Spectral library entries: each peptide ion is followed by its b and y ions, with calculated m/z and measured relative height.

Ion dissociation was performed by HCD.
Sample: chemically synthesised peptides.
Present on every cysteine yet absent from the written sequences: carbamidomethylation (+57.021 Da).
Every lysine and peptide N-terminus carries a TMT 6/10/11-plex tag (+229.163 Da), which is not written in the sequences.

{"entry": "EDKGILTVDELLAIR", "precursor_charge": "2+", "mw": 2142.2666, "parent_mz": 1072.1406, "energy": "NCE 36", "peak_mz": [175.119,288.203,359.213,359.240,472.324,474.240,585.408,608.371,657.905,714.451,779.940,829.478,831.498,835.524,836.482,888.519,893.024,928.546,985.085,1001.603,1029.594,1114.687,1142.678,1312.783,1429.830], "height": [56,7,7,7,7,41,33,7,7,100,56,7,11,44,48,15,22,11,4,11,7,7,11,7,11], "ion": ["y(1)","y(2)","b(1)","y(3)","y(4)","b(2)","y(5)","b(7)^2+","b(8)^2+","y(6)","b(10)^2+","y(7)","b(3)","y(13)^2+","b(11)^2+","b(4)","b(12)^2+","y(8)","b(14)^2+","b(5)","y(9)","b(6)","y(10)","y(12)","b(9)"]}

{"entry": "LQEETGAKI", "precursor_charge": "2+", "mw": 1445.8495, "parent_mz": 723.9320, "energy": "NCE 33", "peak_mz": [343.254,471.313,489.360,560.397,600.355,617.418,658.385,718.466,729.398,830.446,847.509,887.467,958.504,976.551,1104.610], "height": [28,13,8,3,11,11,100,16,13,5,10,2,4,8,11], "ion": ["b(1)","b(2)","y(2)","y(3)","b(3)","y(4)","b(8)^2+","y(5)","b(4)","b(5)","y(6)","b(6)","b(7)","y(7)","y(8)"]}

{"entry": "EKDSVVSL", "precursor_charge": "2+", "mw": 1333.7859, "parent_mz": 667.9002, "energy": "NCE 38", "peak_mz": [132.102,219.134,318.202,359.213,459.768,509.303,558.837,602.353,831.498,918.530,976.588,1017.598,1116.667], "height": [4,14,1,5,61,100,81,29,5,5,3,7,3], "ion": ["y(1)","y(2)","y(3)","b(1)","b(4)^2+","b(5)^2+","b(6)^2+","b(7)^2+","b(3)","b(4)","y(7)","b(5)","b(6)"]}

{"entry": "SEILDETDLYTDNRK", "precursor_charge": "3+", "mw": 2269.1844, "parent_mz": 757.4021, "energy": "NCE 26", "peak_mz": [323.714,446.245,569.825,742.383,787.440,1132.557], "height": [86,14,100,43,29,43], "ion": ["y(3)^2+","b(2)","y(7)^2+","y(10)^2+","b(5)","b(8)"]}

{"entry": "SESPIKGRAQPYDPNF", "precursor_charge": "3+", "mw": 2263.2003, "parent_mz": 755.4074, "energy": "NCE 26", "peak_mz": [377.182,756.949,887.007,944.520], "height": [64,18,9,100], "ion": ["y(3)","b(10)^2+","b(12)^2+","b(13)^2+"]}

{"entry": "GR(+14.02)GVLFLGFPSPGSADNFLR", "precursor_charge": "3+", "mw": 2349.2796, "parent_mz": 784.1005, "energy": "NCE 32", "peak_mz": [175.119,363.745,435.271,437.279,488.746,493.821,522.332,532.262,549.314,580.788,595.866,644.392,654.323,664.341,687.908,735.378,822.410,873.551,879.432,901.494,976.485,986.635,1043.656,1063.517,1160.569,1190.725,1364.659], "height": [10,4,8,12,91,26,84,13,22,27,100,8,5,6,43,7,7,8,19,6,69,9,31,26,81,43,6], "ion": ["y(1)","b(5)^2+","y(3)","b(6)^2+","y(9)^2+","b(7)^2+","b(8)^2+","y(10)^2+","y(4)","y(11)^2+","b(9)^2+","b(10)^2+","y(12)^2+","y(5)","b(11)^2+","y(6)","y(7)","b(6)","y(8)","b(16)^2+","y(9)","b(7)","b(8)","y(10)","y(11)","b(9)","y(13)"]}

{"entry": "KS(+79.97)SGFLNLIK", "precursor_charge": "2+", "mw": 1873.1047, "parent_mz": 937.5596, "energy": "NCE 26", "peak_mz": [376.276,489.360,587.428,602.444,636.841,693.383,716.487,749.925,829.571,898.480,976.639,1033.661,1045.548,1120.693,1272.675,1385.759,1498.844], "height": [100,26,34,14,4,14,19,18,13,4,6,9,6,33,3,8,15], "ion": ["y(1)","y(2)","b(1)","y(3)","b(7)^2+","b(8)^2+","y(4)","b(9)^2+","y(5)","b(4)","y(6)","y(7)","b(5)","y(8)","b(7)","b(8)","b(9)"]}

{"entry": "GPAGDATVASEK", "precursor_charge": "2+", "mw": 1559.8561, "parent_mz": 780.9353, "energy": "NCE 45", "peak_mz": [287.192,376.276,384.244,455.282,505.318,512.303,592.350,627.330,663.387,698.367,762.456,799.415,863.504,898.483,934.541,969.520,1056.552,1106.589,1274.679], "height": [59,52,9,18,15,14,33,100,34,33,15,41,6,20,10,10,4,4,4], "ion": ["b(1)","y(1)","b(2)","b(3)","y(2)","b(4)","y(3)","b(5)","y(4)","b(6)","y(5)","b(7)","y(6)","b(8)","y(7)","b(9)","b(10)","y(9)","y(11)"]}

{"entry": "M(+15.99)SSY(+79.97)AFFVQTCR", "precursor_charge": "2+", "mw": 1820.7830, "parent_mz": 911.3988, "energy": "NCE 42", "peak_mz": [175.119,335.150,377.206,436.197,551.270,564.256,663.324,794.299,810.393,865.336,957.461,1012.405,1028.498,1159.473,1271.528,1358.560,1445.592], "height": [100,45,20,39,4,47,33,5,27,14,20,15,19,6,12,22,18], "ion": ["y(1)","y(2)","b(1)","y(3)","b(3)","y(4)","y(5)","b(4)","y(6)","b(5)","y(7)","b(6)","y(8)","b(7)","y(9)","y(10)","y(11)"]}

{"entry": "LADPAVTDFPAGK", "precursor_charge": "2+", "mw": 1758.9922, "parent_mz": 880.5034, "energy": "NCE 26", "peak_mz": [343.254,376.276,414.291,433.297,529.318,601.387,697.408,748.456,796.477,863.482,897.524,964.530,1012.551,1063.599,1134.636,1159.620,1231.688,1327.710,1346.715,1417.752], "height": [9,3,8,5,100,20,4,29,8,4,2,10,19,3,1,6,50,1,3,4], "ion": ["b(1)","y(1)","b(2)","y(2)","b(3)","y(4)","b(5)","y(5)","b(6)","y(6)","b(7)","y(7)","b(8)","y(8)","y(9)","b(9)","y(10)","b(11)","y(11)","y(12)"]}

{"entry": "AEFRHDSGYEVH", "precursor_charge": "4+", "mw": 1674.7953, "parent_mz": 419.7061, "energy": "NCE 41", "peak_mz": [156.077,255.145,290.831,301.207,329.173,367.213,384.188,430.250,435.743,493.256,536.772,547.251,565.283,577.318,604.273,733.419], "height": [100,13,3,18,2,32,5,31,10,18,4,2,6,10,2,9], "ion": ["y(1)","y(2)","b(5)^3+","b(1)","b(6)^3+","b(4)^2+","y(3)","b(2)","b(5)^2+","b(6)^2+","b(7)^2+","y(4)","b(8)^2+","b(3)","y(5)","b(4)"]}

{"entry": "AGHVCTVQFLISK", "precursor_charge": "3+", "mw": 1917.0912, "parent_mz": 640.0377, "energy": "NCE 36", "peak_mz": [120.081,248.147,297.682,301.207,358.229,376.276,377.697,428.221,463.308,477.755,495.288,541.784,576.392,594.356,615.319,689.476,754.387,836.544,855.434,954.503,964.603,1063.671,1082.561,1164.719,1229.630], "height": [7,23,21,2,5,28,46,41,100,27,58,65,79,33,15,41,9,31,9,10,14,2,5,1,1], "ion": ["immonium F","b(3)^2+","b(4)^2+","b(1)","b(2)","y(1)","b(5)^2+","b(6)^2+","y(2)","b(7)^2+","b(3)","b(8)^2+","y(3)","b(4)","b(9)^2+","y(4)","b(5)","y(5)","b(6)","b(7)","y(6)","y(7)","b(8)","y(8)","b(9)"]}

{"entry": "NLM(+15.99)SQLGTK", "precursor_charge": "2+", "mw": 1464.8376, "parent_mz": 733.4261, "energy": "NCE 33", "peak_mz": [344.213,376.276,457.297,534.345,647.429,775.488,862.520], "height": [100,67,67,100,67,33,67], "ion": ["b(1)","y(1)","b(2)","y(3)","y(4)","y(5)","y(6)"]}